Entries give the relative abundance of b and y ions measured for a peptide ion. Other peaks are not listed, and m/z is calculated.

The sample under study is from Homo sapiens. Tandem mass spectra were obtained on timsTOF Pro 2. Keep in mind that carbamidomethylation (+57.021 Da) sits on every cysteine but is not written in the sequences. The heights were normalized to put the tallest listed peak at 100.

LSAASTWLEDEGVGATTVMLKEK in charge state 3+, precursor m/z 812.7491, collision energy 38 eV
• mz:272.160 int:34 (b3)
• mz:276.155 int:25 (y2)
• mz:343.198 int:72 (b4)
• mz:404.250 int:34 (y3)
• mz:430.230 int:52 (b5)
• mz:510.792 int:52 (y9++)
• mz:517.334 int:5 (y4)
• mz:531.277 int:57 (b6)
• mz:539.302 int:81 (y10++)
• mz:588.836 int:59 (y11++)
• mz:617.347 int:98 (y12++)
• mz:648.375 int:57 (y5)
• mz:717.357 int:36 (b7)
• mz:739.382 int:54 (y14++)
• mz:747.443 int:50 (y6)
• mz:803.903 int:56 (y15++)
• mz:830.441 int:56 (b8)
• mz:848.491 int:30 (y7)
• mz:860.445 int:63 (y16++)
• mz:949.539 int:41 (y8)
• mz:953.485 int:65 (y17++)
• mz:959.483 int:81 (b9)
• mz:1004.009 int:48 (y18++)
• mz:1020.576 int:32 (y9)
• mz:1047.525 int:52 (y19++)
• mz:1074.510 int:11 (b10)
• mz:1077.597 int:72 (y10)
• mz:1083.043 int:69 (y20++)
• mz:1118.562 int:100 (y21++)
• mz:1162.078 int:44 (y22++)
• mz:1203.553 int:31 (b11)
• mz:1233.687 int:15 (y12)
• mz:1260.574 int:28 (b12)
• mz:1359.643 int:28 (b13)
• mz:1362.730 int:5 (y13)
• mz:1606.799 int:30 (y15)

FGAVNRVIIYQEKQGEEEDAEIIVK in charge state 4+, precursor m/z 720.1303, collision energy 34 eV
• mz:323.177 int:79 (b6++)
• mz:359.265 int:30 (y3)
• mz:372.711 int:69 (b7++)
• mz:375.203 int:35 (b4)
• mz:429.253 int:69 (b8++)
• mz:472.349 int:53 (y4)
• mz:485.795 int:77 (b9++)
• mz:489.246 int:65 (b5)
• mz:567.327 int:62 (b10++)
• mz:601.392 int:47 (y5)
• mz:631.356 int:100 (b11++)
• mz:645.347 int:43 (b6)
• mz:672.429 int:18 (y6)
• mz:744.383 int:63 (y13++)
• mz:744.415 int:54 (b7)
• mz:787.456 int:69 (y7)
• mz:857.499 int:47 (b8)
• mz:872.934 int:57 (y15++)
• mz:916.499 int:38 (y8)
• mz:954.465 int:53 (y16++)
• mz:970.583 int:79 (b9)
• mz:981.508 int:42 (b17++)
• mz:1011.007 int:82 (y17++)
• mz:1045.541 int:23 (y9)
• mz:1067.549 int:69 (y18++)
• mz:1133.647 int:44 (b10)
• mz:1139.061 int:57 (b20++)
• mz:1203.582 int:44 (b21++)
• mz:1231.605 int:26 (y11)
• mz:1252.156 int:97 (y21++)

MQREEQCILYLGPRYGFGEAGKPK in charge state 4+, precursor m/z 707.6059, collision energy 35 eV
• mz:372.261 int:25 (y3)
• mz:401.679 int:35 (b6++)
• mz:429.282 int:15 (y4)
• mz:481.695 int:100 (b7++)
• mz:500.319 int:24 (y5)
• mz:538.237 int:29 (b8++)
• mz:594.779 int:9 (b9++)
• mz:653.849 int:36 (y12++)
• mz:674.293 int:41 (b5)
• mz:676.310 int:63 (b10++)
• mz:682.359 int:56 (y13++)
• mz:686.383 int:18 (y7)
• mz:738.902 int:35 (y14++)
• mz:802.351 int:28 (b6)
• mz:820.433 int:58 (y15++)
• mz:876.975 int:68 (y16++)
• mz:933.517 int:21 (y17++)
• mz:962.382 int:21 (b7)
• mz:1013.533 int:19 (y18++)
• mz:1071.517 int:32 (b17++)
• mz:1075.466 int:4 (b8)
• mz:1164.549 int:26 (b19++)
• mz:1188.550 int:24 (b9)
• mz:1200.067 int:8 (b20++)
• mz:1351.613 int:6 (b10)

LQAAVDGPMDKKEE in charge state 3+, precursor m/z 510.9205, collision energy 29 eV
• mz:242.150 int:86 (b2)
• mz:313.187 int:23 (b3)
• mz:384.224 int:78 (b4)
• mz:405.198 int:66 (y3)
• mz:438.710 int:19 (y7++)
• mz:467.221 int:84 (y8++)
• mz:524.734 int:74 (y9++)
• mz:533.293 int:85 (y4)
• mz:574.269 int:96 (y10++)
• mz:598.320 int:100 (b6)
• mz:609.787 int:93 (y11++)
• mz:645.306 int:70 (y12++)
• mz:648.320 int:45 (y5)
• mz:692.350 int:70 (b13++)
• mz:709.335 int:32 (y13++)
• mz:779.360 int:42 (y6)
• mz:876.413 int:42 (y7)
• mz:933.435 int:66 (y8)
• mz:1048.462 int:83 (y9)
• mz:1147.530 int:60 (y10)
• mz:1218.567 int:32 (y11)

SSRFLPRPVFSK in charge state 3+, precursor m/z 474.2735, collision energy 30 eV
• mz:331.172 int:48 (b3)
• mz:381.213 int:42 (y3)
• mz:422.743 int:49 (b7++)
• mz:471.269 int:60 (b8++)
• mz:472.290 int:45 (y8++)
• mz:478.241 int:18 (b4)
• mz:480.282 int:71 (y4)
• mz:520.804 int:81 (b9++)
• mz:545.824 int:57 (y9++)
• mz:577.334 int:52 (y5)
• mz:591.325 int:100 (b5)
• mz:594.338 int:89 (b10++)
• mz:623.875 int:14 (y10++)
• mz:637.854 int:48 (b11++)
• mz:667.391 int:48 (y11++)
• mz:830.488 int:10 (y7)
• mz:844.479 int:16 (b7)
• mz:943.572 int:28 (y8)

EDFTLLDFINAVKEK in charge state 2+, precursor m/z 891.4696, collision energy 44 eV
• mz:392.145 int:28 (b3)
• mz:404.250 int:82 (y3)
• mz:493.193 int:57 (b4)
• mz:503.319 int:54 (y4)
• mz:574.356 int:48 (y5)
• mz:606.277 int:97 (b5)
• mz:688.399 int:77 (y6)
• mz:719.361 int:100 (b6)
• mz:801.483 int:51 (y7)
• mz:834.388 int:70 (b7)
• mz:948.551 int:63 (y8)
• mz:981.456 int:61 (b8)
• mz:1063.578 int:48 (y9)
• mz:1176.662 int:37 (y10)
• mz:1208.583 int:40 (b10)
• mz:1289.746 int:49 (y11)

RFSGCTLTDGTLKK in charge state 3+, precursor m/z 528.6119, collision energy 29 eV
• mz:275.208 int:37 (y2)
• mz:381.721 int:30 (y7++)
• mz:438.263 int:24 (y8++)
• mz:448.230 int:34 (b4)
• mz:519.737 int:12 (b9++)
• mz:546.361 int:22 (y5)
• mz:608.261 int:31 (b5)
• mz:661.388 int:42 (y6)
• mz:709.309 int:37 (b6)
• mz:762.436 int:100 (y7)
• mz:822.393 int:3 (b7)
• mz:875.520 int:5 (y8)

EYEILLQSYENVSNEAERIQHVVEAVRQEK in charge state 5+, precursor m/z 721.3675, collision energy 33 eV
• mz:293.113 int:100 (b2)
• mz:422.156 int:41 (b3)
• mz:529.304 int:62 (y9++)
• mz:535.240 int:48 (b4)
• mz:560.315 int:46 (y4)
• mz:648.324 int:63 (b5)
• mz:761.408 int:11 (b6)
• mz:1111.088 int:51 (y19++)

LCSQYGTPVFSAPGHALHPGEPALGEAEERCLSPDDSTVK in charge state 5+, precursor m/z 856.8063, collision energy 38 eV
• mz:274.122 int:46 (b2)
• mz:361.154 int:78 (b3)
• mz:434.261 int:56 (y4)
• mz:549.288 int:58 (y5)
• mz:652.276 int:100 (b5)
• mz:703.833 int:36 (y12++)
• mz:709.297 int:76 (b6)
• mz:810.345 int:53 (b7)
• mz:848.400 int:91 (y8)
• mz:893.933 int:61 (b17++)
• mz:896.905 int:78 (y16++)
• mz:953.447 int:98 (y17++)
• mz:962.462 int:86 (b18++)
• mz:1006.466 int:62 (b9)
• mz:1037.491 int:95 (y19++)
• mz:1039.499 int:61 (b20++)
• mz:1104.021 int:44 (b21++)
• mz:1130.524 int:15 (y21++)
• mz:1179.050 int:55 (y22++)
• mz:1247.579 int:53 (y23++)
• mz:1277.615 int:60 (y11)
• mz:1485.207 int:36 (y28++)

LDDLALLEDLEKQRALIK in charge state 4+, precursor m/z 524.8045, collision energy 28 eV
• mz:229.118 int:44 (b2)
• mz:344.145 int:55 (b3)
• mz:428.790 int:71 (y7++)
• mz:457.229 int:43 (b4)
• mz:528.266 int:57 (b5)
• mz:549.853 int:35 (y9++)
• mz:607.367 int:69 (y10++)
• mz:641.350 int:40 (b6)
• mz:671.888 int:100 (y11++)
• mz:728.430 int:59 (y12++)
• mz:784.972 int:87 (y13++)
• mz:820.491 int:31 (y14++)
• mz:856.573 int:43 (y7)
• mz:877.033 int:55 (y15++)
• mz:1098.699 int:32 (y9)
• mz:1213.726 int:41 (y10)

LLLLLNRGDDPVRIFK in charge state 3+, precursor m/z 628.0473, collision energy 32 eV
• mz:227.175 int:48 (b2)
• mz:380.247 int:68 (y6++)
• mz:407.265 int:73 (y3)
• mz:437.761 int:68 (y7++)
• mz:495.274 int:43 (y8++)
• mz:563.366 int:42 (y4)
• mz:658.857 int:64 (y11++)
• mz:662.435 int:39 (y5)
• mz:715.399 int:55 (y12++)
• mz:759.488 int:60 (y6)
• mz:771.941 int:70 (y13++)
• mz:828.483 int:100 (y14++)
• mz:885.025 int:52 (y15++)
• mz:1123.647 int:47 (b10)